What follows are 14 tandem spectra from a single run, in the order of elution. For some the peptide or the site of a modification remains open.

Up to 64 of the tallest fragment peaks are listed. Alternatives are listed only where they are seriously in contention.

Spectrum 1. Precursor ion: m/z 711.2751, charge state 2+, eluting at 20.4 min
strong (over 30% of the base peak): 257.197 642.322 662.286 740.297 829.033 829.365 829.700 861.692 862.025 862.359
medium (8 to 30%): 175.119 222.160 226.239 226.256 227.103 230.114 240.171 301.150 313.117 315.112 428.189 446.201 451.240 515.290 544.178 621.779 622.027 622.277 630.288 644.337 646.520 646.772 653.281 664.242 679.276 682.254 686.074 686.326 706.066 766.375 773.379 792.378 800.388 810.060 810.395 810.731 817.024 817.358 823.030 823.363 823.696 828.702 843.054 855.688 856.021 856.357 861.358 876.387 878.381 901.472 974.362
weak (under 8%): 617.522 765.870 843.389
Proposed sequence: TGAAM(ox)SM(ox)PVSS(ph)DR
Conf.: about even, 55%
Not ruled out: TGAAM(ox)SM(ox)PVS(ph)SDR (about even, 45%)
Same sequence; the site is what is uncertain.
Labelled peaks for the first candidate:
- y_1, 175.12
- y_4, 544.18
- y_6, 740.30
- y_8, 974.36
- b_3, 230.11
- b_4, 301.15
- b_7, 682.25
- b_9, 878.38
- y_4-H3PO4, 446.20
- y_6-H3PO4, 642.32
- y_8-H3PO4, 876.39
- b_7-H2O, 664.24
- precursor-H3PO4^2, 662.29
- precursor-CH4SO^2, 679.28

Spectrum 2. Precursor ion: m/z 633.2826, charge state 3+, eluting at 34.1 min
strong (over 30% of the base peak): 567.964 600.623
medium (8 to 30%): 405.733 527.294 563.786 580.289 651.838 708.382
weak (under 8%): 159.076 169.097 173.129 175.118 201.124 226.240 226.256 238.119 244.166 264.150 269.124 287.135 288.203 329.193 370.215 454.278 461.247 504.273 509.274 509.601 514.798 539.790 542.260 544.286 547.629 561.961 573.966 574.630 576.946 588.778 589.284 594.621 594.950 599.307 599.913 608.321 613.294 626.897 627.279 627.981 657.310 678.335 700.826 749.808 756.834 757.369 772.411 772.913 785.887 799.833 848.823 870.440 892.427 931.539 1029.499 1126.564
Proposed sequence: ASQLSHANT(ph)AREPS(ph)LR
Conf.: highly likely, 95%
Not ruled out: none
PTMs: phosphorylation on T9 and phosphorylation on S14 | Cleavages seen: 5 of 15
Labelled peaks:
- y_1, 175.12
- y_2, 288.20
- y_12^2, 749.81
- b_2, 159.08
- b_3, 287.14
- y_4-H3PO4, 454.28
- y_6-H3PO4^2, 370.22
- y_7-H3PO4^2, 405.73
- y_10-H3PO4^2, 588.78
- y_11-H3PO4^2, 657.31
- y_12-H3PO4^2, 700.83
- y_13-H3PO4^2, 757.37
- b_3-H2O, 269.12
- b_9-H3PO4, 892.43
- b_14-H3PO4^2, 756.83
- precursor-H3PO4^3, 600.62
- precursor-H2O^3, 627.28
- y_10-H3PO4^2 iso1, 589.28

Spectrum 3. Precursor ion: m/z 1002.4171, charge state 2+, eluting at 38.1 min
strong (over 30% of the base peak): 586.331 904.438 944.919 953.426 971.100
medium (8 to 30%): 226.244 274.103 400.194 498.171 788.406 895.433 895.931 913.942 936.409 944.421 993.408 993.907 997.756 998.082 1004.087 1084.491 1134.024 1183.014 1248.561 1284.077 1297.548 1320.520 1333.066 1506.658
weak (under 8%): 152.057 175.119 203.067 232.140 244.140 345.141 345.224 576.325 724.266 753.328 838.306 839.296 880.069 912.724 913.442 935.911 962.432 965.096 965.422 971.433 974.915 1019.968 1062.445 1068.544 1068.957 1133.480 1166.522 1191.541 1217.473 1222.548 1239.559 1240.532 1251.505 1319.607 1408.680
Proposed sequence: SRSS(ph)PENGQVES(ph)PGSIGR
Conf.: highly likely, 90%
Not ruled out: SRS(ph)SPENGQVES(ph)PGSIGR (less likely, 5%)
Same sequence; the site is what is uncertain.
PTMs: phosphorylation on S4 and phosphorylation on S12 | Cleavages seen: 9 of 17
Labelled peaks for the first candidate:
- y_1, 175.12
- y_2, 232.14
- y_3, 345.22
- y_6, 586.33
- y_7, 753.33
- y_11, 1166.52
- y_14, 1506.66
- b_2, 244.14
- b_4, 498.17
- b_6, 724.27
- b_7, 838.31
- b_11, 1251.51
- y_11-H3PO4, 1068.54
- y_14-H3PO4, 1408.68
- b_4-H3PO4, 400.19
- b_12-H3PO4, 1320.52
- precursor-H3PO4^2, 953.43
- precursor-H2O^2, 993.41
- precursor-NH3^2, 993.91

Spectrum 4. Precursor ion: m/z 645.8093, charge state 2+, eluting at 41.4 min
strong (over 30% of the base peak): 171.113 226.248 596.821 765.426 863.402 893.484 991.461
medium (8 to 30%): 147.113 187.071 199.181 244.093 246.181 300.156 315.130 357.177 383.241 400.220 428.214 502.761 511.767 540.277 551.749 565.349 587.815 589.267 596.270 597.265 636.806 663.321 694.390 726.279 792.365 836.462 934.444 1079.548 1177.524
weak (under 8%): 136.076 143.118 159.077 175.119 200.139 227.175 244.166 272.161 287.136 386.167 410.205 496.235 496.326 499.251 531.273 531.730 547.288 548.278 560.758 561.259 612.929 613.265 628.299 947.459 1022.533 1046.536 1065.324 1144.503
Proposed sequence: LGEGAAES(ph)LHVK
Conf.: almost certain, 99%
Not ruled out: none
PTMs: phosphorylation on S8 | Cleavages seen: 11 of 11
Labelled peaks:
- y_1, 147.11
- y_2, 246.18
- y_3, 383.24
- y_4, 496.33
- y_5, 663.32
- y_6, 792.37
- y_7, 863.40
- y_8, 934.44
- y_9, 991.46
- y_9^2, 496.24
- y_10^2, 560.76
- y_11, 1177.52
- y_11^2, 589.27
- b_2, 171.11
- b_3, 300.16
- b_4, 357.18
- b_5, 428.21
- b_6, 499.25
- b_7, 628.30
- b_11, 1144.50
- y_5-H3PO4, 565.35
- y_6-H3PO4, 694.39
- y_7-H3PO4, 765.43
- y_8-H3PO4, 836.46
- y_9-H3PO4, 893.48
- y_10-H3PO4, 1022.53
- y_10-H3PO4^2, 511.77
- y_10-H2O^2, 551.75
- y_11-H3PO4, 1079.55
- y_11-H3PO4^2, 540.28
- b_5-H2O, 410.21
- b_10-H3PO4, 947.46
- b_11-H3PO4, 1046.54
- a_2, 143.12
- a_3, 272.16
- a_5, 400.22
- precursor-H3PO4^2, 596.82
- precursor-H2O^2, 636.81
- int GE-CO, 159.08
- int GE, 187.07
- int GEG, 244.09
- int GEGA, 315.13
- y_10^2 iso1, 561.26

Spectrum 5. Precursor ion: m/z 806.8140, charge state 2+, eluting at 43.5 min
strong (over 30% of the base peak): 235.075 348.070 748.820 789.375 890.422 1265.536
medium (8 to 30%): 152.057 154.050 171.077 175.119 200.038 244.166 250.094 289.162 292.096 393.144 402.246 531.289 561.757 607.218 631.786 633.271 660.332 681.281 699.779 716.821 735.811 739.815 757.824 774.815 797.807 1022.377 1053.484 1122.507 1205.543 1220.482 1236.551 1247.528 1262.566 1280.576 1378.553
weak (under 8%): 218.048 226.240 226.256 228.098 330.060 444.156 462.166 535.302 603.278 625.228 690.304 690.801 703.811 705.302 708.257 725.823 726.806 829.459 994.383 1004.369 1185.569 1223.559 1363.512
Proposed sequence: SM(ox)GTS(ph)YTEEELNR
Conf.: almost certain, 99%
Not ruled out: none
PTMs: oxidation on M2 and phosphorylation on S5 | Cleavages seen: 11 of 12
Labelled peaks:
- y_1, 175.12
- y_2, 289.16
- y_3, 402.25
- y_4, 531.29
- y_5, 660.33
- y_6, 789.38
- y_7, 890.42
- y_8, 1053.48
- y_9, 1220.48
- y_11, 1378.55
- b_2, 235.08
- b_3, 292.10
- b_4, 393.14
- y_9-H3PO4, 1122.51
- y_9-H3PO4^2, 561.76
- y_10-H3PO4, 1223.56
- y_11-H3PO4, 1280.58
- b_2-CH4SO, 171.08
- b_3-CH4SO, 228.10
- b_5-H3PO4, 462.17
- b_6-H3PO4, 625.23
- precursor-H3PO4^2, 757.82
- precursor-CH4SO^2, 774.82
- precursor-H2O^2, 797.81

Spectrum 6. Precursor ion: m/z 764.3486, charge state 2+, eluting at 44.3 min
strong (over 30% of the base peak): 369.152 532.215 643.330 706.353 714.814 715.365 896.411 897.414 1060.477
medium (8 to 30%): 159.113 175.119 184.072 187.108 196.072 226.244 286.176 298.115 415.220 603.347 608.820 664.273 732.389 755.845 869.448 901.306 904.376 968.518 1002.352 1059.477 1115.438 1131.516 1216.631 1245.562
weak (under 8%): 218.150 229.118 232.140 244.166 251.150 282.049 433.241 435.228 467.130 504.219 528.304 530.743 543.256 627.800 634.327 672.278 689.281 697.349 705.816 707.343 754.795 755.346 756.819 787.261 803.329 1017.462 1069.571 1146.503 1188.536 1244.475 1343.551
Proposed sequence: GSS(ph)FTVHEGIGGTAK
Conf.: highly likely, 95%
Not ruled out: none
PTMs: phosphorylation on S3 | Cleavages seen: 8 of 14
Labelled peaks:
- y_2, 218.15
- y_5, 433.24
- y_7, 603.35
- y_8, 732.39
- y_9, 869.45
- y_9^2, 435.23
- y_10, 968.52
- y_11, 1069.57
- y_12, 1216.63
- y_12^2, 608.82
- y_13-H3PO4^2, 643.33
- precursor-H2O^2, 755.35
- precursor-H2O^2 iso1, 755.85

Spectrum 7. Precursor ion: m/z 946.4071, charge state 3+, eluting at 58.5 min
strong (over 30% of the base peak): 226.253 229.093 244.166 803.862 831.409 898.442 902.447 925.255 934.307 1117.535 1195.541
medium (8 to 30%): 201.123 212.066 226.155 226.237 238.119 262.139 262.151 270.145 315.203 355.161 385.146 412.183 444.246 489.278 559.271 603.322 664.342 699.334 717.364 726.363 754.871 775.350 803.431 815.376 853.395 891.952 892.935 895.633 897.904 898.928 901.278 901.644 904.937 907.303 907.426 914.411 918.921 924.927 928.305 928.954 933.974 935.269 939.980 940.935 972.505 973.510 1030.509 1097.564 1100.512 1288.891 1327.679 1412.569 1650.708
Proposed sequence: NNSSSTTSFSSNES(ph)PISQANNNNLSR
Conf.: about even, 40%
Not ruled out: NNSSSTTSFSS(ph)NESPISQANNNNLSR (less likely, 15%); NNSSSTTSFS(ph)SNESPISQANNNNLSR (less likely, 15%)
Same sequence; the site is what is uncertain.
Labelled peaks for the first candidate:
- y_2, 262.15
- y_4, 489.28
- y_5, 603.32
- y_6, 717.36
- y_7, 831.41
- y_8, 902.45
- y_9, 1030.51
- y_10, 1117.54
- y_10^2, 559.27
- y_12, 1327.68
- y_12^2, 664.34
- b_2, 229.09
- y_10-NH3, 1100.51
- y_17-H3PO4^2, 907.43
- b_2-NH3, 212.07
- b_4-H2O, 385.15
- b_14-H3PO4, 1412.57

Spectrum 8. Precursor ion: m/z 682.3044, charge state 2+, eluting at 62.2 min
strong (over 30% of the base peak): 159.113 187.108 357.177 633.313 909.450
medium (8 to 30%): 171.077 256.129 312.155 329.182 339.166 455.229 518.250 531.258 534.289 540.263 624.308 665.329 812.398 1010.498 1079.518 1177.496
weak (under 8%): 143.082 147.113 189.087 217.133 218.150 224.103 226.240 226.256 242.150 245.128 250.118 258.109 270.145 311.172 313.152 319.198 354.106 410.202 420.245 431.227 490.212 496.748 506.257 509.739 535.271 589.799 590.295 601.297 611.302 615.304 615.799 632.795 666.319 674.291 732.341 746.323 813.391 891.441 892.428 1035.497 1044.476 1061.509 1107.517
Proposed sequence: SVS(ph)TPFMNTTAK
Conf.: almost certain, 99%
Not ruled out: none
PTMs: phosphorylation on S3 | Cleavages seen: 10 of 11
Labelled peaks:
- y_1, 147.11
- y_2, 218.15
- y_3, 319.20
- y_4, 420.25
- y_5, 534.29
- y_6, 665.33
- y_7, 812.40
- y_8, 909.45
- y_8^2, 455.23
- y_9, 1010.50
- y_10, 1177.50
- b_2, 187.11
- b_3, 354.11
- y_8-H2O, 891.44
- y_8-NH3, 892.43
- y_9-H2O^2, 496.75
- y_10-H3PO4, 1079.52
- y_10-H3PO4^2, 540.26
- y_11-H3PO4^2, 589.80
- b_3-H3PO4, 256.13
- b_4-H3PO4, 357.18
- b_6-H3PO4, 601.30
- b_7-H3PO4, 732.34
- a_2, 159.11
- precursor-H3PO4^2, 633.31
- int PF-CO, 217.13
- int PF, 245.13
- int PFMN, 490.21
- y_11-H3PO4^2 iso1, 590.30

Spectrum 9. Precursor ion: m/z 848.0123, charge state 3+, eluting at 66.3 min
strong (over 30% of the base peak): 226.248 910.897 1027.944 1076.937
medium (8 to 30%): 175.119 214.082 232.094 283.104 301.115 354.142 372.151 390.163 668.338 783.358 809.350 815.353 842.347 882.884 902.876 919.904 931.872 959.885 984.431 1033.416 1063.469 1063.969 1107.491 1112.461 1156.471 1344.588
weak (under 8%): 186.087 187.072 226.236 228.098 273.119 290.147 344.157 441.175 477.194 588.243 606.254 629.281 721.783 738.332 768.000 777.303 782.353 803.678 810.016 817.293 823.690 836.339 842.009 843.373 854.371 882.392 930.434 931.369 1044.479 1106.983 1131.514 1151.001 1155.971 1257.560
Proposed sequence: SGSSASFGGSFQSGS(ph)SNFDSYKDR
Conf.: highly likely, 85%
Not ruled out: SGSSASFGGSFQSGSS(ph)NFDSYKDR (less likely, 10%)
Same sequence; the site is what is uncertain.
PTMs: phosphorylation on S15 | Cleavages seen: 14 of 23
Labelled peaks for the first candidate:
- y_1, 175.12
- y_2, 290.15
- y_5, 668.34
- y_6, 783.36
- y_7, 930.43
- y_8, 1044.48
- y_9, 1131.51
- y_12^2, 721.78
- y_16^2, 931.37
- y_17^2, 959.89
- y_18^2, 1033.42
- y_19^2, 1076.94
- y_20^2, 1112.46
- y_21^2, 1155.97
- b_3, 232.09
- b_5, 390.16
- b_6, 477.19
- y_2-NH3, 273.12
- y_11-H3PO4, 1257.56
- y_11-H3PO4^2, 629.28
- y_12-H3PO4, 1344.59
- y_13-NH3^2, 777.30
- y_16-H3PO4^2, 882.39
- y_17-H3PO4^2, 910.90
- y_18-H3PO4^2, 984.43
- y_19-H3PO4^2, 1027.94
- y_20-H3PO4^2, 1063.47
- y_21-H3PO4^2, 1106.98
- b_3-H2O, 214.08
- b_4-H2O, 301.12
- b_5-H2O, 372.15
- b_7-H2O, 606.25
- precursor-H3PO4^3, 815.35
- precursor-H2O^3, 842.01
- precursor-H2O^3 iso1, 842.35
- y_16^2 iso1, 931.87
- y_20-H3PO4^2 iso1, 1063.97
- y_21-H3PO4^2 iso1, 1107.49
- y_21^2 iso1, 1156.47

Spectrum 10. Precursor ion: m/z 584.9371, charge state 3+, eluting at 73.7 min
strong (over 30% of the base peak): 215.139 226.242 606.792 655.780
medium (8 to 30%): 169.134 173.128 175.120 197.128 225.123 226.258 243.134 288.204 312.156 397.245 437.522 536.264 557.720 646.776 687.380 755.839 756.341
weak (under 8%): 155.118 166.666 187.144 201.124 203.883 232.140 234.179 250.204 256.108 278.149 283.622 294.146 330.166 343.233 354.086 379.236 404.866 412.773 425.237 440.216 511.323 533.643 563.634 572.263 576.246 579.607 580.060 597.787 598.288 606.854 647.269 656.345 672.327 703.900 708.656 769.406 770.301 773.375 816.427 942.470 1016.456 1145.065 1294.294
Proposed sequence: ELSIPVDQTSHS(ph)FGR
Conf.: about even, 60%
Not ruled out: ELSIPVDQTS(ph)HSFGR (less likely, 35%)
Same sequence; the site is what is uncertain.
Labelled peaks for the first candidate:
- y_1, 175.12
- y_2, 232.14
- y_6, 770.30
- y_9^2, 557.72
- y_11^2, 655.78
- y_13^2, 755.84
- b_2, 243.13
- b_3, 330.17
- y_6-H3PO4, 672.33
- y_7-H3PO4, 773.38
- y_9-H3PO4, 1016.46
- y_11-H3PO4^2, 606.79
- y_11-H2O^2, 646.78
- y_11-NH3^2, 647.27
- b_2-H2O, 225.12
- b_3-H2O, 312.16
- b_4-H2O, 425.24
- a_2, 215.14
- int PV-CO, 169.13
- int LS-CO, 173.13
- int PV, 197.13
- int LS, 201.12
- int SIPV, 397.25
- int PVDQ, 440.22
- y_13^2 iso1, 756.34

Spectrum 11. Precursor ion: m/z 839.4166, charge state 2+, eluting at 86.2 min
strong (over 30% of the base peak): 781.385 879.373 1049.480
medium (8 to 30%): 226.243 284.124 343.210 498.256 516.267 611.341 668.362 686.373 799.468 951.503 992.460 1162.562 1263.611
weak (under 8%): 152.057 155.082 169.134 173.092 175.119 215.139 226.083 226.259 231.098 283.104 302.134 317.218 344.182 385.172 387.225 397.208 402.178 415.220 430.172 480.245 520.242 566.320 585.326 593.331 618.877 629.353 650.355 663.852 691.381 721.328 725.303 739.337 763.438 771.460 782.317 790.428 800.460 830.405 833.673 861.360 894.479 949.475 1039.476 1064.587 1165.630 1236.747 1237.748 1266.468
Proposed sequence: ATELTLGLPGSQS(ph)PAR
Conf.: highly likely, 85%
Not ruled out: ATELTLGLPGS(ph)QSPAR (less likely, 10%)
Same sequence; the site is what is uncertain.
PTMs: phosphorylation on S13 | Cleavages seen: 11 of 15
Labelled peaks for the first candidate:
- y_1, 175.12
- y_3, 343.21
- y_6, 725.30
- y_7, 782.32
- y_8, 879.37
- y_9, 992.46
- y_10, 1049.48
- y_11, 1162.56
- y_12, 1263.61
- b_2, 173.09
- b_3, 302.13
- b_4, 415.22
- b_5, 516.27
- b_6, 629.35
- b_7, 686.37
- y_8-H2O, 861.36
- y_9-H3PO4, 894.48
- y_10-H3PO4, 951.50
- y_11-H3PO4, 1064.59
- y_12-H3PO4, 1165.63
- b_2-H2O, 155.08
- b_3-H2O, 284.12
- b_4-H2O, 397.21
- b_5-H2O, 498.26
- b_6-H2O, 611.34
- b_7-H2O, 668.36
- a_4, 387.23
- precursor-H3PO4^2, 790.43
- precursor-H2O^2, 830.41
- int LT, 215.14
- int TE, 231.10
- int TEL, 344.18

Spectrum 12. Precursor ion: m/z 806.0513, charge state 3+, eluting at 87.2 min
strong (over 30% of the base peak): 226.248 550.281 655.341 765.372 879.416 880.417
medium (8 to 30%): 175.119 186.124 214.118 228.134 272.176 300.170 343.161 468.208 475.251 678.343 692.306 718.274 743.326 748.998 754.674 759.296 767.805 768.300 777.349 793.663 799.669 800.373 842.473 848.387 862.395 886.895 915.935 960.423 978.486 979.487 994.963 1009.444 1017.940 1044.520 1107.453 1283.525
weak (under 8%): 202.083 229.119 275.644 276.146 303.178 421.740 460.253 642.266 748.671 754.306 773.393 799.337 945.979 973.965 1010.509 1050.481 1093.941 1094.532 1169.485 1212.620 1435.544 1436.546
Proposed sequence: S(ph)LHISM(ox)NLDPPASDPTALPSTR
Conf.: more likely than not, 65%
Not ruled out: SLHIS(ph)M(ox)NLDPPASDPTALPSTR (less likely, 20%)
Same sequence; the site is what is uncertain.
Labelled peaks for the first candidate:
- y_1, 175.12
- y_4, 460.25
- y_8, 842.47
- y_8^2, 421.74
- y_12, 1212.62
- y_13^2, 655.34
- b_9, 1107.45
- b_19-H3PO4^2, 978.49
- precursor-H3PO4^3, 773.39
- precursor-NH3^3, 800.37
- int NLD, 343.16
- int PPASD, 468.21

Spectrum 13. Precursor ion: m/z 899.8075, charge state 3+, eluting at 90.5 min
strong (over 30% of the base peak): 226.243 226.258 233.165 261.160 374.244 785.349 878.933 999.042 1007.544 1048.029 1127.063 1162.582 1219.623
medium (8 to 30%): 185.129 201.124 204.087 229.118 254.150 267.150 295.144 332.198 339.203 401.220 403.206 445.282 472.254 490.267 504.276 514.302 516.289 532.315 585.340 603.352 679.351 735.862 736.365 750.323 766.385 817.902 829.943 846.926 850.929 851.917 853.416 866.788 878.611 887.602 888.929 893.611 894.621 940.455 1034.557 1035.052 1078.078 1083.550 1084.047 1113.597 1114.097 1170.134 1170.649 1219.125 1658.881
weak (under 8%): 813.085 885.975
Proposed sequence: IFLASAPLQPVNSS(ph)GKPPLAGHPYR
Conf.: about even, 50%
Not ruled out: IFLASAPLQPVNS(ph)SGKPPLAGHPYR (about even, 40%)
Same sequence; the site is what is uncertain.
Labelled peaks for the first candidate:
- y_9, 1007.54
- y_9^2, 504.28
- y_16^2, 878.93
- y_19^2, 1048.03
- y_20^2, 1083.55
- y_21^2, 1127.06
- y_22^2, 1162.58
- y_23^2, 1219.13
- y_23^3, 813.09
- b_2, 261.16
- b_3, 374.24
- b_4, 445.28
- b_5, 532.32
- b_6, 603.35
- b_20^2, 1035.05
- y_16-H3PO4, 1658.88
- y_16-H3PO4^2, 829.94
- y_19-H3PO4^2, 999.04
- y_20-H3PO4^2, 1034.56
- y_21-H3PO4^2, 1078.08
- y_22-H3PO4^2, 1113.60
- y_23-H3PO4^2, 1170.13
- b_5-H2O, 514.30
- b_6-H2O, 585.34
- a_2, 233.17
- int LA, 185.13
- int FLA, 332.20
- int PLQ, 339.20
- y_20^2 iso1, 1084.05
- y_22-H3PO4^2 iso1, 1114.10
- y_23^2 iso1, 1219.62

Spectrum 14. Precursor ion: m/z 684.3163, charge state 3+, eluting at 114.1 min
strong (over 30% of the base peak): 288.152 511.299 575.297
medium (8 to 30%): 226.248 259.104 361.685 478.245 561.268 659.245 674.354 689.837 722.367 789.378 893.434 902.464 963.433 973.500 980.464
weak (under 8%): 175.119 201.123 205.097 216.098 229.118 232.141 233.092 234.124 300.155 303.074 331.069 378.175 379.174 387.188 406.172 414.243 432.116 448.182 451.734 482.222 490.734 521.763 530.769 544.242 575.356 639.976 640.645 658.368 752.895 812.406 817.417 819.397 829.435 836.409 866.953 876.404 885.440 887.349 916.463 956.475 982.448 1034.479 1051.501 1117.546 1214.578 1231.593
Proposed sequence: S(ph)YTNLLDLASGNFPVM(ox)GR
Conf.: highly likely, 95%
Not ruled out: none
PTMs: phosphorylation on S1 and oxidation on M16 | Cleavages seen: 14 of 17
Labelled peaks:
- y_1, 175.12
- y_2, 232.14
- y_3, 379.17
- y_4, 478.25
- y_5, 575.30
- y_5^2, 288.15
- y_6, 722.37
- y_6^2, 361.69
- y_7, 836.41
- y_8, 893.43
- y_9, 980.46
- y_9^2, 490.73
- y_10, 1051.50
- b_2, 331.07
- b_3, 432.12
- b_5, 659.25
- b_7, 887.35
- y_4-CH4SO, 414.24
- y_5-CH4SO, 511.30
- y_6-CH4SO, 658.37
- y_8-CH4SO, 829.44
- y_8-NH3, 876.40
- y_9-CH4SO, 916.46
- y_9-NH3, 963.43
- y_9-NH3^2, 482.22
- y_10-NH3, 1034.48
- b_2-H3PO4, 233.09
- b_4-H3PO4, 448.18
- b_5-H3PO4, 561.27
- b_6-H3PO4, 674.35
- b_7-H3PO4, 789.38
- b_8-H3PO4, 902.46
- b_9-H3PO4, 973.50
- b_11-H3PO4, 1117.55
- b_12-H3PO4, 1231.59
- a_2, 303.07
- int LD-CO, 201.12
- int TN, 216.10
- int LD, 229.12
- int SGN, 259.10
- int DLA, 300.16
- int DLAS, 387.19
- int SGNF, 406.17

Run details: The sample comes from Arabidopsis thaliana. Sample conditions: strain: Col-0; genotype: wild type; material: shoot; treatment: abscisic acid (ABA); dose: 50 µM; time: 90 min; extract: phosphopeptide enrichment (HAMMOC). The digesting enzyme was trypsin. The instrument in this experiment was Q Exactive; ions were fragmented by HCD.